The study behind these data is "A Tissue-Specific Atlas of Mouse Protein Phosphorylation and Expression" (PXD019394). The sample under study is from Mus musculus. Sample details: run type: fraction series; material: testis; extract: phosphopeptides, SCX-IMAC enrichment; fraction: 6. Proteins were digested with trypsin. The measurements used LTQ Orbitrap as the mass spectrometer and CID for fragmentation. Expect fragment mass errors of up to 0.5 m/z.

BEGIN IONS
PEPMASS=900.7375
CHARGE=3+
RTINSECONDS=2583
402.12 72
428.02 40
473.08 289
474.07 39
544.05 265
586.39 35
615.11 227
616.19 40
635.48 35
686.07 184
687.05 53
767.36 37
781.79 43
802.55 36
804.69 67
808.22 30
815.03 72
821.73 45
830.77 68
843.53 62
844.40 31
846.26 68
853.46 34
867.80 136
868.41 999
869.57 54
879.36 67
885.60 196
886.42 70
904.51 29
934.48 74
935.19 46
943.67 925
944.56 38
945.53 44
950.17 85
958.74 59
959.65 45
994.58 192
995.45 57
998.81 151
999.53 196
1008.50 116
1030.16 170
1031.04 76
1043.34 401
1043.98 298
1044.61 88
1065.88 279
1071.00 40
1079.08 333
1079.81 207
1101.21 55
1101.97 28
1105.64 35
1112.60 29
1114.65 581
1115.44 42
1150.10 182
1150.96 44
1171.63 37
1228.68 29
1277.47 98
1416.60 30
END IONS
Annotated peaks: {"846.26": "y(7)", "945.53": "y(8) +V", "1171.63": "y(10) +PE", "830.77": "y(14)++", "943.67": "y(17)++ +PGA", "1043.34": "y(19)++ +AE", "1114.65": "y(21)++ +AA", "1150.10": "y(22)++ +A", "402.12": "b(3) +(ac)-MDL", "473.08": "b(4) +A", "544.05": "b(5) +A", "615.11": "b(6) +A", "686.07": "b(7) +A", "1277.47": "b(24)++", "428.02": "y(4)-H2O", "781.79": "y(14)-H3PO4++", "958.74": "y(18)-H3PO4++", "998.81": "y(18)-H2O++", "994.58": "y(19)-H3PO4++", "1030.16": "y(20)-H3PO4++", "1065.88": "y(21)-H3PO4++", "1228.68": "b(24)-H3PO4++", "1079.08": "y(20)++ or b(21)-H3PO4++", "868.41": "prec-H3PO4+++", "474.07": "b(4) M+1", "616.19": "b(6) M+1", "687.05": "b(7) M+1"}
Candidates:
- (ac)-MDLAAAAEPGAGS(ph)QHPEVRDEVAEK: 99%
Modified residues: acetylation on the N-terminus and phosphorylation on S13 | Molecular formula: C109H175N32O44PS | Monoisotopic mass: 2699.1898 Da | Matched intensity: 69% | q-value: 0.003 | Species: Mus musculus | Neutral mass: 2699.191 Da | Residues the ladder does not order: M1-L3, P9-A11, G12-H15, P16-E17, R19-E24